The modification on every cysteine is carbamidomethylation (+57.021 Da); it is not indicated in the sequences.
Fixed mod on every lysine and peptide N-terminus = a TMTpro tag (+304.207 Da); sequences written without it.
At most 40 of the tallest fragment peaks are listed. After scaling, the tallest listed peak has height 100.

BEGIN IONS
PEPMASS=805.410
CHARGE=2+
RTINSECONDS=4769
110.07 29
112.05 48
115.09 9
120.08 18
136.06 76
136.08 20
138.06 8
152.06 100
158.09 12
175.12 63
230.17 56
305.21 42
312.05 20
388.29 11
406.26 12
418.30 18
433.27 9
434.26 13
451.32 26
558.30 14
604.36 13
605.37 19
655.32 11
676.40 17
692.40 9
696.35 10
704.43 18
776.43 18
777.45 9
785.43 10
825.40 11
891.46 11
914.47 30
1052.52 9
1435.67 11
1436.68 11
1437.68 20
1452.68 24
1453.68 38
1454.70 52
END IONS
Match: EFDELNPSAQR
Assignment confidence: confident
Other possibilities: none found
Mods: only the fixed ones | Elemental formula: C63[13C]7H109N17[15N]2O24 | Monoisotopic mass: 1608.8068 Da | Bond coverage: 5 of 10 | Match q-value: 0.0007 | Taxon: Homo sapiens
Labelled peaks: 120.08 imm. F, 158.09 y1-NH3, 175.12 y1, 305.21 intact tag, 406.26 a1, 434.26 b1, 558.30 y5, 655.32 y6-NH3, 696.35 b3, 785.43 y7, 825.40 b4, 914.47 y8, 1052.52 b6

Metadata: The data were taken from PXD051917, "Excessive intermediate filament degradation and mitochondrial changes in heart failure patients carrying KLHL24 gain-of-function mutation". The sample material stems from Homo sapiens. Protein cleavage by trypsin. Recorded with HCD fragmentation (instrument: Orbitrap Exploris 480).